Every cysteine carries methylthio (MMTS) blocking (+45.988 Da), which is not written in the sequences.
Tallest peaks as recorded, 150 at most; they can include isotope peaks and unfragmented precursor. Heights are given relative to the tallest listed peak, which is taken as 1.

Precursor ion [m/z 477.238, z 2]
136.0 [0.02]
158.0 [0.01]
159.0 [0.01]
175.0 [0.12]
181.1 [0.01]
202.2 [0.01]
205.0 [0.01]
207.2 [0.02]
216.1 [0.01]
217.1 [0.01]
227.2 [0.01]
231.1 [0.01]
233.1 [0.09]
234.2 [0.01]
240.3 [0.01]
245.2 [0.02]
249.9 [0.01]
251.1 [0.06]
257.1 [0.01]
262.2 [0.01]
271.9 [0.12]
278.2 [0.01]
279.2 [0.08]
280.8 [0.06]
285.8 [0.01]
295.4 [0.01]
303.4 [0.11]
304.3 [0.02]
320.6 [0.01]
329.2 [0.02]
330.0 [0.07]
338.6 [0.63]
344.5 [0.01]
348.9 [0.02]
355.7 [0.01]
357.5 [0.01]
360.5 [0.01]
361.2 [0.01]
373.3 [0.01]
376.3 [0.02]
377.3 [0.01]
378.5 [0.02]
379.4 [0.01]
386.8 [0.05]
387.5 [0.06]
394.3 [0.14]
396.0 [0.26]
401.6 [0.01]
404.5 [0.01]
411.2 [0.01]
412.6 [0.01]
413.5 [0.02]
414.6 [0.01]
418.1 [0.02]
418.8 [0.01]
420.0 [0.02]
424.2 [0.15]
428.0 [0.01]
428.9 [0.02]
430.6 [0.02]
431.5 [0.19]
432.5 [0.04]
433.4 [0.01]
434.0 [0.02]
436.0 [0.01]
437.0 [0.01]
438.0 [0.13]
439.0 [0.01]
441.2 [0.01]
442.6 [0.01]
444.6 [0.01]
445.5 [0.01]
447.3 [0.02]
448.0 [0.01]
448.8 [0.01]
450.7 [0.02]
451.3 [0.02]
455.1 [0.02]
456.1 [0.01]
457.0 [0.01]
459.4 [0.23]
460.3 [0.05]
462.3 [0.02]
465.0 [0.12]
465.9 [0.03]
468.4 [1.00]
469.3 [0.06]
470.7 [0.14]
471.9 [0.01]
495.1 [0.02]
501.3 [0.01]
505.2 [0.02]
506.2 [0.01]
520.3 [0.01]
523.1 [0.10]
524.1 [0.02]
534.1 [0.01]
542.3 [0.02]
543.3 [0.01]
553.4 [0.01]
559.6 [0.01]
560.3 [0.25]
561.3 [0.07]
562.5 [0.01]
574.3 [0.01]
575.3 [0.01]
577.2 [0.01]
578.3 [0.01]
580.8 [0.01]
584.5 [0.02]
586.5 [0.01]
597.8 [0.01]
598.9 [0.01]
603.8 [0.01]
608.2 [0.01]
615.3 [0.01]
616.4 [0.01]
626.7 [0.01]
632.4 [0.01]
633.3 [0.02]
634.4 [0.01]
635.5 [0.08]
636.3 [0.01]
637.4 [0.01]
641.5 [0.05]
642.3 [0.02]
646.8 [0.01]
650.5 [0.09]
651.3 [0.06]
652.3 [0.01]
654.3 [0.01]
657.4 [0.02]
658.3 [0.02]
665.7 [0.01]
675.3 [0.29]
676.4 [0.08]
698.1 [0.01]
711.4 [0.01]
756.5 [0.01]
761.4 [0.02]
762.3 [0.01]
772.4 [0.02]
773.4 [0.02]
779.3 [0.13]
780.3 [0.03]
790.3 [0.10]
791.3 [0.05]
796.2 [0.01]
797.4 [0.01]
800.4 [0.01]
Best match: YDDEKKR (confidence 99%)
Formula: C40H64N12O15
Monoisotopic mass: 952.4614 Da
Cleavages seen: 5 of 6
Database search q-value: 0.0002
Protein: NADH dehydrogenase [ubiquinone] iron-sulfur protein 3, mitochondrial (BEMITA_LOCUS2335, A0A9P0EXB1)
Position in protein: 221-227
Precursor neutral mass: 952.461 Da
Residues whose order the peaks leave open: none
Peak annotations: 175.0 is y1+, 251.1 is a2+, 279.2 is b2+, 280.8 is y4++, 338.6 is y5++, 396.0 is y6++, 431.5 is y3+, 432.5 is y3+ iso1, 468.4 is precursor-H2O++, 495.1 is a4+, 523.1 is b4+, 524.1 is b4+ iso1, 560.3 is y4+, 561.3 is y4+ iso1, 633.3 is b5-H2O+, 634.4 is b5-H2O+ iso1, 658.3 is y5-NH3+, 675.3 is y5+, 676.4 is y5+ iso1, 772.4 is y6-H2O+, 779.3 is b6+, 780.3 is b6+ iso1, 790.3 is y6+, 791.3 is y6+ iso1

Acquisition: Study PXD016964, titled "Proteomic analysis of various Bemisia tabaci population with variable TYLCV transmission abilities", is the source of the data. Species of origin: Bemisia tabaci. Sample conditions: material: whole adult insects; medium: cotton seedlings. The peptides result from digestion with trypsin. Instrument: LTQ Orbitrap Velos. Expect fragment mass errors of up to 0.5 m/z.